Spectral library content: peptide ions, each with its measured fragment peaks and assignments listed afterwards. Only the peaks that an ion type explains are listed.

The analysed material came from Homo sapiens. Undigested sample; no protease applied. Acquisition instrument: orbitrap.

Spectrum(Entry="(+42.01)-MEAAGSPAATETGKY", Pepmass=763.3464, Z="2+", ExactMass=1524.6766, peakList=[(1223.591,84,"y(13)"),(1152.551,226,"y(12)"),(1134.547,73,"y(12)-18"),(1081.513,538,"y(11)"),(1063.512,110,"y(11)-18"),(1024.492,150,"y(10)"),(937.464,670,"y(9)"),(919.450,51,"y(9)-18"),(769.376,108,"y(7)"),(698.336,146,"y(6)"),(597.290,92,"y(5)"),(502.197,181,"b(5)"),(470.228,57,"internal PAATE"),(469.238,78,"y(9)^2+"),(468.247,158,"y(4)"),(445.176,336,"b(4)"),(374.139,972,"b(3)"),(367.199,74,"y(3)"),(310.176,50,"y(2)"),(303.102,999,"b(2)"),(287.172,64,"internal TGK"),(240.136,51,"internal PAA"),(201.088,54,"internal EA"),(186.124,117,"internal GK"),(174.059,416,"b(1)"),(146.064,161,"a(1)"),(136.076,71,"immonium Y")])
Confidence: 0.99

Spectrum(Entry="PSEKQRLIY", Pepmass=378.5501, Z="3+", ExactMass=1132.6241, peakList=[(1036.587,123,"y(8)"),(839.482,303,"b(7)"),(820.506,96,"y(6)"),(811.478,999,"a(7)"),(726.392,558,"b(6)"),(709.367,82,"b(6)-17"),(410.757,79,"y(6)^2+"),(182.082,511,"y(1)"),(157.097,76,"a(2)"),(136.076,987,"immonium Y"),(102.056,79,"immonium E"),(86.097,847,"immonium L/I"),(84.082,135,"immonium K-17"),(84.044,150,"immonium E-18")])
Confidence: 0.98

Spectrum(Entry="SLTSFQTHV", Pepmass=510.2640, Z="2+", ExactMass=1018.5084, peakList=[(819.401,166,"y(7)"),(801.394,37,"y(7)-18"),(718.353,123,"y(6)"),(631.320,111,"y(5)"),(501.260,38,"parent-18^2+"),(484.252,41,"y(4)"),(467.226,37,"y(4)-17"),(466.244,32,"y(4)-18"),(356.194,128,"y(3)"),(302.173,31,"b(3)"),(276.136,30,"internal FQ"),(255.146,239,"y(2)"),(239.114,56,"internal TH"),(201.124,200,"b(2)"),(189.087,44,"internal TS"),(173.129,999,"a(2)"),(171.077,30,"internal TS-18"),(161.093,34,"internal TS-28"),(120.081,230,"immonium F"),(110.072,175,"immonium H"),(101.072,31,"immonium Q"),(86.097,412,"immonium L/I"),(84.045,79,"immonium Q-17"),(74.061,60,"immonium T"),(72.079,166,"immonium V")])
Confidence: 0.99

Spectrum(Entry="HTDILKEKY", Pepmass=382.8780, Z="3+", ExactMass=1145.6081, peakList=[(1146.620,251,"parent"),(965.547,214,"b(8)"),(680.397,124,"y(5)"),(580.307,91,"b(5)"),(567.314,337,"y(4)"),(550.285,154,"y(4)-17"),(467.226,514,"b(4)"),(449.216,164,"b(4)-18"),(439.228,307,"a(4)"),(421.213,159,"y(3)-18"),(386.240,124,"internal KEK"),(354.142,489,"b(3)"),(336.130,157,"b(3)-18"),(310.177,210,"y(2)"),(258.146,101,"internal KE"),(242.186,61,"internal LK"),(240.135,395,"internal KE-18"),(239.115,177,"b(2)"),(182.082,197,"y(1)"),(136.076,764,"immonium Y"),(110.072,896,"immonium H"),(86.097,999,"immonium L/I"),(84.081,446,"immonium K-17"),(84.045,95,"immonium E-18")])
Confidence: 0.99

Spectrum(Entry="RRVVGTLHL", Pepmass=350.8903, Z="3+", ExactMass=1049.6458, peakList=[(919.560,175,"b(8)"),(891.565,254,"a(8)"),(782.499,746,"b(7)"),(765.476,27,"b(7)-17"),(764.491,57,"b(7)-18"),(754.501,999,"a(7)"),(669.416,450,"b(6)"),(652.397,28,"b(6)-17"),(651.406,140,"b(6)-18"),(540.313,17,"y(5)"),(395.253,27,"b(3)-17"),(284.686,50,"b(5)^2+"),(269.162,69,"y(2)"),(251.150,25,"y(2)-18"),(157.109,21,"b(2)^2+"),(132.102,69,"y(1)"),(110.072,965,"immonium H"),(86.097,310,"immonium L/I")])
Confidence: 0.99